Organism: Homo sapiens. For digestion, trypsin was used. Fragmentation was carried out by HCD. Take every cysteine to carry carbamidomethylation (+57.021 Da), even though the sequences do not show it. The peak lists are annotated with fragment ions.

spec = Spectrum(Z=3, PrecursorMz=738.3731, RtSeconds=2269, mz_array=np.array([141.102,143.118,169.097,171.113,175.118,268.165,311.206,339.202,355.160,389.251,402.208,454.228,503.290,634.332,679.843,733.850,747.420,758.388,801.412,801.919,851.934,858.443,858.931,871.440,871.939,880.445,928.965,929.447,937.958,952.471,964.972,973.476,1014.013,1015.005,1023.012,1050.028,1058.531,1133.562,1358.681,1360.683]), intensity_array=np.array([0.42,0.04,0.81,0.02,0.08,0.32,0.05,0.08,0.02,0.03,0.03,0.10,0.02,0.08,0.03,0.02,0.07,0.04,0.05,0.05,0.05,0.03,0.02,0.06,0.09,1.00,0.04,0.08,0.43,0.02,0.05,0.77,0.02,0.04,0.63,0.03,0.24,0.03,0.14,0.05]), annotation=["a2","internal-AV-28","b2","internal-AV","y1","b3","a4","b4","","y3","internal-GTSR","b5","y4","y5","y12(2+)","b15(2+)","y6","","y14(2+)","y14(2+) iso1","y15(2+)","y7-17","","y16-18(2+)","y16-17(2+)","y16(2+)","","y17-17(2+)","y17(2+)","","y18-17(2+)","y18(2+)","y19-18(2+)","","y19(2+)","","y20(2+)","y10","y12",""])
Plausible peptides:
  PAVAN[+0.9840]GTSRPQGSNQLMNTLR: near certain, 99%
Mods: deamidation on N5
Formula: C90H153N31O32S
Theoretical neutral mass: 2212.1019 Da
Precursor mass error: -2.0 ppm
Matched intensity: 96%
Source protein: ELL-associated factor 1 (EAF1, Q96JC9)
Location: 234-254
Organism: Homo sapiens
Observed mass: 2212.097 Da
Order not fixed by the main ion series: S8-R9, P10-Q11, G12-Q15, T19-L20